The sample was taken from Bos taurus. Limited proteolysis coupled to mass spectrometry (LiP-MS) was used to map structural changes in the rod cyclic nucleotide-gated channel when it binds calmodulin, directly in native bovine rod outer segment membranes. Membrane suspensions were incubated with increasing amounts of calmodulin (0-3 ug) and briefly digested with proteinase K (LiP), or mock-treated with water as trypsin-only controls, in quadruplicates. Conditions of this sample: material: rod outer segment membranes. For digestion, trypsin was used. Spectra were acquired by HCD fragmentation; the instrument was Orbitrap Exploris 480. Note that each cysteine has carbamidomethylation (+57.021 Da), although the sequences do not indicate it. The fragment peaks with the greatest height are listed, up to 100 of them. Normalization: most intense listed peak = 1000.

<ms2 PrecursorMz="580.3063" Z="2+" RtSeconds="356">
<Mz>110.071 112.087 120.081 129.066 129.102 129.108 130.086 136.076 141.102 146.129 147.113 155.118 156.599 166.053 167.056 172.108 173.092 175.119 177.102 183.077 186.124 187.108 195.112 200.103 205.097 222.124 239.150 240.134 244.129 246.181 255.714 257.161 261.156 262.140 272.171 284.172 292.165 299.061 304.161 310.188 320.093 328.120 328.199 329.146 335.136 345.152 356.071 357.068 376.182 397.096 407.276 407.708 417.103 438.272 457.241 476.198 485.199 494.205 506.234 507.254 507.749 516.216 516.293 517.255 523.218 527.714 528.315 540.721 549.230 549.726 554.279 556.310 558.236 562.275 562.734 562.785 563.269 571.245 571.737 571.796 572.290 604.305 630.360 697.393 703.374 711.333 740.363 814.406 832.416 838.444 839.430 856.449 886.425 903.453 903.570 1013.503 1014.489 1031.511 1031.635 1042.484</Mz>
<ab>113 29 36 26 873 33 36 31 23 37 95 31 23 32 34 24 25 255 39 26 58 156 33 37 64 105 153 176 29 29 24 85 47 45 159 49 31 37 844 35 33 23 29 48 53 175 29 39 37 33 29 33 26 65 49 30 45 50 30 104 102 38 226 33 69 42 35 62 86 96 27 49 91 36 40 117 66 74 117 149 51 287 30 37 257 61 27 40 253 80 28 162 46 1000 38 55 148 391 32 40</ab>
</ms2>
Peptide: KQAEVGKDER (almost certain)
Mods: none; Elemental formula: C47H82N16O18; Calculated mass: 1158.5993 Da; Precursor error: -1.1 ppm; Protein: Protein 4.1 (EPB41L2, A0A3Q1LWK1); Location: 734-743; Stretches of unproven order: G6-D8
Fragment ions: 112.087: immonium R-NH3, 172.108: int QA-CO, 175.119: y1, 186.124: int GK, 200.103: int QA, 239.150: b2-H2O, 240.134: b2-NH3, 244.129: int KD, 257.161: b2, 304.161: y2, 310.188: b3-H2O, 328.199: b3, 329.146: int QAE, 407.708: y7-H2O²⁺, 457.241: b4, 507.254: y9-H2O²⁺, 507.749: y9-NH3²⁺, 528.315: a5, 556.310: b5, 571.796: prec-NH3²⁺, 604.305: y5, 703.374: y6, 814.406: y7-H2O, 832.416: y7, 838.444: b8-H2O, 839.430: b8-NH3, 856.449: b8, 886.425: y8-NH3, 903.453: y8, 1013.503: y9-H2O, 1014.489: y9-NH3, 1031.511: y9